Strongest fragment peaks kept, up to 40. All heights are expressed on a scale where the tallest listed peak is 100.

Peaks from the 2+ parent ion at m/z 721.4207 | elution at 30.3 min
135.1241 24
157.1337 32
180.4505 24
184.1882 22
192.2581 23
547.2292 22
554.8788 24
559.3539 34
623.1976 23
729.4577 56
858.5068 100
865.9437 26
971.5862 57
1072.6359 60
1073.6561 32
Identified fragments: 559.3539 y5 | 729.4577 y7 | 858.5068 y8 | 971.5862 y9 | 1072.6359 y10 | 157.1337 a2
Best hit: LAGQTLEAVVIATR
How sure: good, 90%
Other candidates: none close
Mods: none; Precursor mass error: -2.2 ppm; Intensity explained: 60%; Bond coverage: 5 of 13; Protein match: Glycerol-3-phosphate dehydrogenase (CPZ25_007525, A0A4P9C951); Location: 286-299; Organism: Eubacterium maltosivorans; Neutral mass: 1440.827 Da; Residues the ladder does not order: L1-Q4, A8-V9, V10-R14

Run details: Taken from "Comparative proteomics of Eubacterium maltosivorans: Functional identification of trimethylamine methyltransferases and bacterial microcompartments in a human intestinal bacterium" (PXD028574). Sample origin: Eubacterium maltosivorans. Experimental condition: material: cells; medium: basal medium with 2.5 g/L peptone and 2.5 g/L yeast extract; time: late exponential phase. Protease for the digest: trypsin. The spectra come from Orbitrap Exploris 480, and fragmentation was by HCD.